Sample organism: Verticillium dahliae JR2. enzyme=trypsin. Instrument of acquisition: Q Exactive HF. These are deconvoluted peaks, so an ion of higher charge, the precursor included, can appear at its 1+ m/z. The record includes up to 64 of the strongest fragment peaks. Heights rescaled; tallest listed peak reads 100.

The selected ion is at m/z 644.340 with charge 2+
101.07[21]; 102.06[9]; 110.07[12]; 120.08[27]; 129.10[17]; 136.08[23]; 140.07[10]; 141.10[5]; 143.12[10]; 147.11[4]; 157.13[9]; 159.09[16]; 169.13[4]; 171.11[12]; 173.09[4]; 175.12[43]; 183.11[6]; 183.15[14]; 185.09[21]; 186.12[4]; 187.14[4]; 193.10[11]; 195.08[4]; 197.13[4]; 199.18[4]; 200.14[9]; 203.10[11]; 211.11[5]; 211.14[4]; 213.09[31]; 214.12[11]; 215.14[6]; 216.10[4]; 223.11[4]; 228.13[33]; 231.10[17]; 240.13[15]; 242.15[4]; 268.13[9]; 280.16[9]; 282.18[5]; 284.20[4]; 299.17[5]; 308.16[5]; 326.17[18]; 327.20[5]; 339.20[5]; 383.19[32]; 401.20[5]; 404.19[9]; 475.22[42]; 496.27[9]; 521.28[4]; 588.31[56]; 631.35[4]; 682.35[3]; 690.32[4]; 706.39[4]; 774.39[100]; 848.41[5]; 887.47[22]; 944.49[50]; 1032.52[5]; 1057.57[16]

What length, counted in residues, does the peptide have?
11 residues long.

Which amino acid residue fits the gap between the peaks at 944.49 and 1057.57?
A residue mass of 113.08, that of leucine or isoleucine (L/I), matches the observed gap of 113.08.

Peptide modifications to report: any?
No modification to report.

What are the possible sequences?
1. ETLGLWLANDR | high

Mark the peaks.
175.12 y1; 404.19 y3; 475.22 y4; 588.31 y5; 774.39 y6; 887.47 y7; 944.49 y8; 1057.57 y9; 231.10 b2; 401.20 b4; 213.09 b2-H2O; 326.17 b3-H2O; 383.19 b4-H2O; 682.35 b6-H2O; 102.06 a1; 203.10 a2; 143.12 internal LG-CO; 171.11 internal LG; 187.14 internal TL-CO; 197.13 internal TL-H2O; 215.14 internal TL; 284.20 internal LGL; 159.09 imm. W

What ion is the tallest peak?
Assignment for m/z 774.39: y6, i.e. the last 6 residues (WLANDR), charge 1+.

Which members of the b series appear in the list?
b2 and b4.

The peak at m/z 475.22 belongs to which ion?
Identity of m/z 475.22: y4 - the last 4 residues (ANDR), charge 1+.